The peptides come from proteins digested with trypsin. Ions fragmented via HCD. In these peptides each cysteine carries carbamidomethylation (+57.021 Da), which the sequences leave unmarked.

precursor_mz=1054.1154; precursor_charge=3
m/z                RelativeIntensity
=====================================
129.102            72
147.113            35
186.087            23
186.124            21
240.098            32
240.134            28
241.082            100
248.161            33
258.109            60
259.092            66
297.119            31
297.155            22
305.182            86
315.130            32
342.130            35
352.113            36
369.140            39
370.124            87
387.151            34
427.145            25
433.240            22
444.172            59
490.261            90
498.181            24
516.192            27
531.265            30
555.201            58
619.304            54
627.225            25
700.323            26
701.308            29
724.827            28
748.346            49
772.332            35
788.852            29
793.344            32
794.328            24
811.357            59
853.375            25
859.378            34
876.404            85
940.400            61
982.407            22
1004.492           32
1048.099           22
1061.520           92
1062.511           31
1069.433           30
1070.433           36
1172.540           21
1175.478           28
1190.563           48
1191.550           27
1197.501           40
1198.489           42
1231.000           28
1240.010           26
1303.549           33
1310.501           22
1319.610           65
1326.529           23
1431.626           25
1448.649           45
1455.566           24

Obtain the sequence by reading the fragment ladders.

The precursor sits at m/z 1054.1154 with charge 3+, so the neutral mass is 3159.324 Da.

Beginning at water plus a proton (19.018), read the y ions from the C-terminus:
y1 147.113: +128.095 = K
y2 248.161: +101.048 = T
y3 305.182: +57.021 = G
y4 433.240: +128.058 = Q
y5 490.261: +57.021 = G
y6 619.304: +129.043 = E
y7 748.346: +129.042 = E
y8 876.404: +128.058 = Q
y9 1004.492: +128.088 = K
y10 1061.520: +57.028 = G
y11 1190.563: +129.043 = E
y12 1319.610: +129.047 = E
y13 1448.649: +129.039 = E
MH+ minus the last y ion: 1711.68 = a gap, not read here

For the b series, read from the N-terminus and start from a proton (1.007):
b ion 241.082: +240.075 = a gap, not read here
b ion 370.124: +129.042 = E
b ion 427.145: +57.021 = G
b ion 555.201: +128.056 = Q
b ion 811.357: +256.156 = possibly K + Q
b ion 940.400: +129.043 = E
b ion 1069.433: +129.033 = E
b ion 1197.501: +128.068 = Q

From b 1197.501, y 1448.649 and the neutral mass: 515.19 = a gap, not read here

Putting the steps together: [gap 240.075]EGQ[gap 256.156]EEQ[gap 515.19]EEEGKQEEGQGTK. This is not a full sequence.

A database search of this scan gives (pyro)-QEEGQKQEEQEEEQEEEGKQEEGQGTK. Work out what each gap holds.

240.075 = (pyro)-QE (calculated 240.075)
256.156 = KQ (calculated 256.154)
515.19 = EEEQ (calculated 515.186)
Total: 3159.324 Da calculated, 3159.324 Da from the precursor.

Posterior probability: 99%
Annotated peaks:
* 129.102 = y(1)-H2O
* 147.113 = y(1)
* 186.087 = int GQ
* 186.124 = int GK
* 240.098 = int QE-H2O
* 241.082 = b(2)
* 248.161 = y(2)
* 258.109 = int QE
* 259.092 = int EE
* 297.119 = int EGQ-H2O
* 305.182 = y(3)
* 315.130 = int EGQ
* 342.130 = a(3)
* 352.113 = b(3)-H2O
* 369.140 = int QEE-H2O
* 370.124 = b(3)
* 387.151 = int QEE
* 427.145 = b(4)
* 433.240 = y(4)
* 444.172 = int EEGQ
* 490.261 = y(5)
* 516.192 = int EEQE
* 531.265 = y(10) 2+
* 555.201 = b(5)
* 619.304 = y(6)
* 724.827 = y(13) 2+
* 748.346 = y(7)
* 788.852 = y(14) 2+
* 793.344 = b(7)-H2O
* 794.328 = b(7)-NH3
* 811.357 = b(7)
* 853.375 = y(15) 2+
* 859.378 = y(8)-NH3
* 876.404 = y(8)
* 940.400 = b(8)
* 1004.492 = y(9)
* 1048.099 = parent-H2O 3+
* 1061.520 = y(10)
* 1069.433 = b(9)
* 1070.433 = b(9) M+1
* 1190.563 = y(11)
* 1197.501 = b(10)
* 1198.489 = b(20)-NH3 2+
* 1231.000 = y(21)-NH3 2+
* 1319.610 = y(12)
* 1431.626 = y(13)-NH3
* 1448.649 = y(13)